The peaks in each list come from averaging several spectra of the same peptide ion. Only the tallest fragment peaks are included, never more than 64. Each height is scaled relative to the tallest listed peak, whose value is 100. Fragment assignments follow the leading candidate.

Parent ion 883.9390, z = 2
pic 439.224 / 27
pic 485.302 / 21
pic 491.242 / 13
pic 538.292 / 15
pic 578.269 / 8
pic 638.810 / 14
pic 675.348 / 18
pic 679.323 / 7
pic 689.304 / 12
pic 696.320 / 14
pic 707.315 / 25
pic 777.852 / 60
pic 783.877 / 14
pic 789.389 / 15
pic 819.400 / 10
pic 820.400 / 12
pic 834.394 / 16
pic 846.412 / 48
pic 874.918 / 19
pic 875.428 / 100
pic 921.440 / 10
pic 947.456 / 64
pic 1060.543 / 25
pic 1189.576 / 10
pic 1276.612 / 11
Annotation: [(439.224, "y3"), (538.292, "y4"), (675.348, "y5"), (789.389, "y6"), (846.412, "y7"), (947.456, "y8"), (1060.543, "y9"), (1189.576, "y10"), (1276.612, "y11"), (638.810, "y11++"), (696.320, "y12++"), (777.852, "y13++"), (834.394, "y14++"), (491.242, "b4"), (578.269, "b5"), (707.315, "b6"), (820.400, "b7"), (921.440, "b8"), (689.304, "b6-H2O"), (679.323, "a6"), (874.918, "precursor-H2O++")]
What it could be:
  VIYDSELTGNHVTYR (0.99)
Mods: none
Formula: C78H119N21O26
Theoretical neutral mass: 1765.8635 Da

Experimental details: Source organism: Zea mays. Fragmentation was done with CID.